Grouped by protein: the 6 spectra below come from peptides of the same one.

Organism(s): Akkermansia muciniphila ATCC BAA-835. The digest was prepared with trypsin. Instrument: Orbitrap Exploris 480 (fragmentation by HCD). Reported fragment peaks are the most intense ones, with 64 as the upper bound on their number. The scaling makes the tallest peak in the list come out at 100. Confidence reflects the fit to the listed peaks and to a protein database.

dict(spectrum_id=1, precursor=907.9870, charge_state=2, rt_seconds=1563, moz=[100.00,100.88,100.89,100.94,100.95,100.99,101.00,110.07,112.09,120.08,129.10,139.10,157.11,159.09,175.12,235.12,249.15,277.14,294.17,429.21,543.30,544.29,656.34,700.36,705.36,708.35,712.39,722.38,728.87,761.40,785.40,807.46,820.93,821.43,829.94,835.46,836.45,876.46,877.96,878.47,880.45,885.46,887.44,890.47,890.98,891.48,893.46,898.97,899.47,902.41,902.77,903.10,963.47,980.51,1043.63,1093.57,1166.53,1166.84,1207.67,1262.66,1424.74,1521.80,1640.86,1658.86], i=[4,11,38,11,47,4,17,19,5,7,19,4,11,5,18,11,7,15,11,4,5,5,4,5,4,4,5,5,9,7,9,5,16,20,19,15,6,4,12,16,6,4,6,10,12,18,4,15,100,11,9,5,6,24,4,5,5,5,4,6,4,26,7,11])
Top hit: RHPSMLIPNLCHGLAR
Posterior probability: 0.99
Annotated peaks:
imm. H	110.07
imm. R-NH3	112.09
y1-H2O	157.11
y1	175.12
int HP	235.12
b2-NH3	277.14
b2	294.17
int PSML	429.21
y6	656.34
b12²⁺	700.36
b6-NH3	705.36
b6	722.38
b13²⁺	728.87
y14²⁺	761.40
b14²⁺	785.40
a7	807.46
b15²⁺	820.93
y15-NH3²⁺	821.43
y15²⁺	829.94
b7	835.46
precursor-H2O²⁺	898.97
precursor-NH3²⁺	899.47
y9-NH3	963.47
y9	980.51
b11	1262.66
y13	1424.74
y14	1521.80
b15	1640.86
y15	1658.86

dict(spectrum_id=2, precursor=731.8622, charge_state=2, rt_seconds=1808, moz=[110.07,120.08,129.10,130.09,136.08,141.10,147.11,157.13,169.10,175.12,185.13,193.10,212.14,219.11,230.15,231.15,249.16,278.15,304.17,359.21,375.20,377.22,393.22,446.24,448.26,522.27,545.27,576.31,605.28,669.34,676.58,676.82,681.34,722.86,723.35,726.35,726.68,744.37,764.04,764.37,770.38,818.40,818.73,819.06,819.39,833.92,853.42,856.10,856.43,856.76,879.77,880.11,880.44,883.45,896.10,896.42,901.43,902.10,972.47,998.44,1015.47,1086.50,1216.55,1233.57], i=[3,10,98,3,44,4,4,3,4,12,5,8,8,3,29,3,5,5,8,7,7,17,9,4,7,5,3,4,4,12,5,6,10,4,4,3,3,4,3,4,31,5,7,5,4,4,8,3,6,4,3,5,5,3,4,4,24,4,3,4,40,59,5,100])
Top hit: TKFANMTFEAFR
Posterior probability: 0.99
Annotated peaks:
imm. F	120.08
y1	175.12
b2-H2O	212.14
int FA	219.11
b2	230.15
b3-H2O	359.21
b3	377.22
y3	393.22
b4	448.26
y4	522.27
b5-NH3	545.27
y5	669.34
y11²⁺	681.34
precursor-H2O²⁺	722.86
precursor-NH3²⁺	723.35
y6	770.38
y7	901.43
y8-NH3	998.44
y8	1015.47
y9	1086.50
y10-NH3	1216.55
y10	1233.57

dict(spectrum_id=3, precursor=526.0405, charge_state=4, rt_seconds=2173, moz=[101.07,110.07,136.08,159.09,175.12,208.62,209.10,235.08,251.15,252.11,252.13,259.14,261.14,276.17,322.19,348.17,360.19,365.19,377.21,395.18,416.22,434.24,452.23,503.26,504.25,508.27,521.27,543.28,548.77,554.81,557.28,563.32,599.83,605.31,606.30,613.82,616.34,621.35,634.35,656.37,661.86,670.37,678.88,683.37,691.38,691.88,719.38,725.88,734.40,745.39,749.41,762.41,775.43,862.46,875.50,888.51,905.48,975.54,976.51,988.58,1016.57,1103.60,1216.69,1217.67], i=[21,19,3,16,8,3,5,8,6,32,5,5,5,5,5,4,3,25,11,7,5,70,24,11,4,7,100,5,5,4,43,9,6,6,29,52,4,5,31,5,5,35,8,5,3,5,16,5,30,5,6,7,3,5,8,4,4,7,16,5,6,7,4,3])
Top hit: NHLSPGLWAHLIQLSGTTR
Posterior probability: 0.99
Annotated peaks:
imm. Q	101.07
imm. H	110.07
imm. W	159.09
y1	175.12
y4-H2O²⁺	208.62
int AH	209.10
b2-NH3	235.08
int HL	251.15
b2	252.11
y5-H2O²⁺	252.13
y2-NH3	259.14
y5²⁺	261.14
y2	276.17
int AHL	322.19
b3-NH3	348.17
b7²⁺	360.19
b3	365.19
y3	377.21
int WAH	395.18
y4-H2O	416.22
y4	434.24
b4	452.23
y5-H2O	503.26
int LWAH	508.27
y5	521.27
b10-NH3²⁺	548.77
y10-NH3²⁺	554.81
b10²⁺	557.28
y10²⁺	563.32
b11-NH3²⁺	605.31
b6	606.30
b11²⁺	613.82
y6-H2O	616.34
y6	634.35
b12-NH3²⁺	661.86
b12²⁺	670.37
y12-NH3²⁺	683.37
a7	691.38
y12²⁺	691.88
b7	719.38
b13-NH3²⁺	725.88
b13²⁺	734.40
y7-NH3	745.39
y7	762.41
y8	875.50
b9	976.51
y9	988.58

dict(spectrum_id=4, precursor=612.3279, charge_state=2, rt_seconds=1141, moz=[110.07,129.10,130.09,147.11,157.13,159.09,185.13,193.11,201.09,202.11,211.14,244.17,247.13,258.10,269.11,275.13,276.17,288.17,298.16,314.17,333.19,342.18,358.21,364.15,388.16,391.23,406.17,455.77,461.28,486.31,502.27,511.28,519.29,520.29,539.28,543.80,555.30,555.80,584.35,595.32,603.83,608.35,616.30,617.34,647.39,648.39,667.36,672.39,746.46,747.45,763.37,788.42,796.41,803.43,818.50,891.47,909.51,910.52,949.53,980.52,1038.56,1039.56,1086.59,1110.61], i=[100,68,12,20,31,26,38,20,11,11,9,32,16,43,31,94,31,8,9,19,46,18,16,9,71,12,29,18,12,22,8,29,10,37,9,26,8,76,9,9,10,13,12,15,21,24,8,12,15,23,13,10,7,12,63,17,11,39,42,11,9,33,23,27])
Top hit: HHMPIFKWK
Posterior probability: 0.99
Annotated peaks:
imm. H	110.07
y1-H2O	129.10
y1-NH3	130.09
y1	147.11
imm. W	159.09
int PI	211.14
a2	247.13
int HM	269.11
b2	275.13
int FK	276.17
y2	333.19
int MPI	342.18
int PIF	358.21
b3-H2O	388.16
b3	406.17
y3	461.28
int PIFK	486.31
b8²⁺	539.28
y8²⁺	543.80
y4	608.35
b5	616.30
int PIFKW	672.39
b6	763.37
y6	818.50
b7	891.47
y7	949.53
y8	1086.59
Likely co-fragmented peptide: IAEYVKQFPK (2+, m/z 611.85): b2 185.13, y2 244.17, b3 314.17, y3 391.23, y4 519.29, y5 647.39, y6 746.46, y8 1038.56

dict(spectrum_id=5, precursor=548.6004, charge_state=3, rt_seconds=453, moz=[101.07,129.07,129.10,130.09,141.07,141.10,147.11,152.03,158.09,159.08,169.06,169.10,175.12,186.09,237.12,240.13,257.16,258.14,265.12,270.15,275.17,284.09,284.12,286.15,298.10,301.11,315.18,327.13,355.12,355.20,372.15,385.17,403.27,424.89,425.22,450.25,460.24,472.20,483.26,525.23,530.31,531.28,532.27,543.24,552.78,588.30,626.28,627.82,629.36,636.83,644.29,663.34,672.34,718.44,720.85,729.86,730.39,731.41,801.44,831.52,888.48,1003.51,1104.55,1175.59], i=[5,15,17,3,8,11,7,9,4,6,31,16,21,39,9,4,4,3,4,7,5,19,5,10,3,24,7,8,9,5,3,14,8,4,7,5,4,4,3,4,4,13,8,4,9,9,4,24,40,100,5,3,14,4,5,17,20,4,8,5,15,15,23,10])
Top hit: GQDAPATDSATPEKQK
Posterior probability: 0.99
Annotated peaks:
imm. Q	101.07
y1-H2O	129.10
y1-NH3	130.09
int SA-H2O	141.07
int AP-CO	141.10
y1	147.11
a2	158.09
int SA	159.08
b2-NH3	169.06
int AP	169.10
b2	186.09
int APA	240.13
y2-H2O	257.16
y2-NH3	258.14
int PAT	270.15
y2	275.17
b3-NH3	284.09
int DAP	284.12
b3	301.11
y5²⁺	315.18
b4-NH3	355.12
b4	372.15
int PATD	385.17
y3	403.27
int PATDS	472.20
int PEKQ	483.26
int PATDSA	543.24
y10²⁺	552.78
y11²⁺	588.30
y12-H2O²⁺	627.82
y5	629.36
y12²⁺	636.83
y13-H2O²⁺	663.34
y13²⁺	672.34
y14-H2O²⁺	720.85
y14²⁺	729.86
y7	801.44
y8	888.48
y9	1003.51
y10	1104.55
y11	1175.59

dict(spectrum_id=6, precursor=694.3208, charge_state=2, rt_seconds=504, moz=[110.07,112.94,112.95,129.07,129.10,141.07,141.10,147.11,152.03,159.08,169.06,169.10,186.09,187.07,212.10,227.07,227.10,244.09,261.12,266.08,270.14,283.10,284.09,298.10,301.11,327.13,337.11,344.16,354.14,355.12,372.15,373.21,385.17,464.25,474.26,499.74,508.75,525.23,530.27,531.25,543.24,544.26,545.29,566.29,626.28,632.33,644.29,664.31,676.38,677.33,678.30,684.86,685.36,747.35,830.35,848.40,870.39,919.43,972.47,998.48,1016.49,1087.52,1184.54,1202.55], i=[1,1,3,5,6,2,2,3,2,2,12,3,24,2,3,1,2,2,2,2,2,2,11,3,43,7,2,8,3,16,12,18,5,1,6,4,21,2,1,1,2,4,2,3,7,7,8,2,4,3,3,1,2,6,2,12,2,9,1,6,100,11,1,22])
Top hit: GQDAPATDSATPEK
Posterior probability: 0.99
Annotated peaks:
y1-H2O	129.10
int SA-H2O	141.07
int AP-CO	141.10
y1	147.11
int SA	159.08
b2-NH3	169.06
int AP	169.10
b2	186.09
int DA	187.07
int PE	227.10
int QD	244.09
int PAT	270.14
b3-H2O	283.10
b3-NH3	284.09
b3	301.11
a4	344.16
b4-H2O	354.14
b4-NH3	355.12
b4	372.15
y3	373.21
int PATD	385.17
y4	474.26
y10-H2O²⁺	499.74
y10²⁺	508.75
int PATDSA	543.24
y11²⁺	544.26
y5	545.29
y6	632.33
y7	747.35
y8	848.40
y9	919.43
y10-H2O	998.48
y10	1016.49
y11	1087.52
y12-H2O	1184.54
y12	1202.55

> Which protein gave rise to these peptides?
Uncharacterized protein (Amuc_1704, B2UMG6).

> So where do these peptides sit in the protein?
TKFANMTFEAFR (242-253), NHLSPGLWAHLIQLSGTTR (324-342), RHPSMLIPNLCHGLAR (343-358), HHMPIFKWK (359-367), GQDAPATDSATPEK (484-497), GQDAPATDSATPEKQK (484-499).

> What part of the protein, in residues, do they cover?
The sequence coverage is 72 of 547 residues, equal to 13%.